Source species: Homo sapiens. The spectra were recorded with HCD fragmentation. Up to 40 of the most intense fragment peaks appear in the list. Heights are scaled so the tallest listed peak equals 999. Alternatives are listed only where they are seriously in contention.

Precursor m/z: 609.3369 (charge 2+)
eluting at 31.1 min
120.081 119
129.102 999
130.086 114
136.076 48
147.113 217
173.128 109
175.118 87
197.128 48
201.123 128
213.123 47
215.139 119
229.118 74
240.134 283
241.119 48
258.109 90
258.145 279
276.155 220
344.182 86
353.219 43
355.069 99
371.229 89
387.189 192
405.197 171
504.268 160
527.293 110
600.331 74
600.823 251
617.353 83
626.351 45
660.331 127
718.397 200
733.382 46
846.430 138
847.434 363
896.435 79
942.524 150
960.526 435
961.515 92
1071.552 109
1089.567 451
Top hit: KEIETLVEEK (99%)
Elemental formula: C53H92N12O20 | Calculated monoisotopic mass: 1216.6551 Da | Precursor mass error: +3.4 ppm | Explained intensity: 81% | Backbone bonds with an ion: 9 of 9 | Protein match: Prolyl 3-hydroxylase 1 (P3H1, Q32P28) | Position in protein: 426-435 | Taxon: Homo sapiens | Residues the ladder does not order: none
Matched peaks: 129.10 y1-H2O, 1089.57 y9, 960.53 y8, 847.43 y7, 240.13 b2-H2O, 258.15 b2, 600.82 precursor-NH3++, 276.16 y2, 147.11 y1, 718.40 y6, 387.19 y3-H2O, 405.20 y3, 504.27 y4, 942.52 b8, 201.12 VE-CO internal, 215.14 TL internal, 130.09 y1-NH3, 1071.55 b9, 371.23 b3, 344.18 IET internal, 617.35 y5, 600.33 precursor-H2O++, 229.12 VE internal, 241.12 b2-NH3, 197.13 TL-H2O internal, 353.22 b3-H2O